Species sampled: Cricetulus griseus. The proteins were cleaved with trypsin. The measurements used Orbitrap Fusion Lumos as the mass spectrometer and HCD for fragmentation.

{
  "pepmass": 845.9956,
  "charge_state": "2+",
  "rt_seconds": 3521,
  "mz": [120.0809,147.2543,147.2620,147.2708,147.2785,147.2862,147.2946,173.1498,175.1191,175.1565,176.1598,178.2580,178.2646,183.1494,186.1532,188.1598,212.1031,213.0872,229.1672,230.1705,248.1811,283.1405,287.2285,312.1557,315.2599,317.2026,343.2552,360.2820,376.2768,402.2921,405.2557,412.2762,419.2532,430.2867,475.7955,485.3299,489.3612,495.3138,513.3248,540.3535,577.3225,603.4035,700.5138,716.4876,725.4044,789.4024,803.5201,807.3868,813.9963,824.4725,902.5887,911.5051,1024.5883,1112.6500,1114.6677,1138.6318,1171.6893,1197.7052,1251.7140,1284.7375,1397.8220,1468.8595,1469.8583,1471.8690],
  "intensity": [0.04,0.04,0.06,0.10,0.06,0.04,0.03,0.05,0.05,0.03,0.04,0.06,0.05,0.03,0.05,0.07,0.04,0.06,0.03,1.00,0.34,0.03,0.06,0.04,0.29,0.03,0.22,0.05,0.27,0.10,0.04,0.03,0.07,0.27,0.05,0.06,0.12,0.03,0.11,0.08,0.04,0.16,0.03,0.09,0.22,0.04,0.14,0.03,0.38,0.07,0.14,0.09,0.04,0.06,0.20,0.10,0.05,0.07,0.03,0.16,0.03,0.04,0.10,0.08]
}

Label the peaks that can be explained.
230.1705 → whole tag
312.1557 → int PDV
315.2599 → a1
343.2552 → b1
376.2768 → y1
402.2921 → a2
412.2762 → b2-H2O
430.2867 → b2
489.3612 → y2
513.3248 → b3-CH4SO
577.3225 → b3
603.4035 → y3
716.4876 → y4
725.4044 → b5-CH4SO
789.4024 → b5
803.5201 → y5
813.9963 → precursor-CH4SO++
824.4725 → b6-CH4SO
902.5887 → y6
911.5051 → b7-CH4SO
1024.5883 → b8-CH4SO
1114.6677 → y8
1138.6318 → b9-CH4SO
1197.7052 → y9-CH4SO
1251.7140 → b10-CH4SO
1284.7375 → y10-CH4SO

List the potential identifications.
[+229.1629]-ISM[+15.9949]PDVSLNLK[+229.1629] (0.99)

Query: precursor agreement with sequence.
Calculated m/z: 845.9943; error: +1.5 ppm.

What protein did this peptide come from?
Neuroblast differentiation-associated protein AHNAK isoform X20 (Ahnak, A0A9J7GVT0), residues 1577 to 1587.

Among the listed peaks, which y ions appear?
y1, y2, y3, y4, y5, y6 and y8.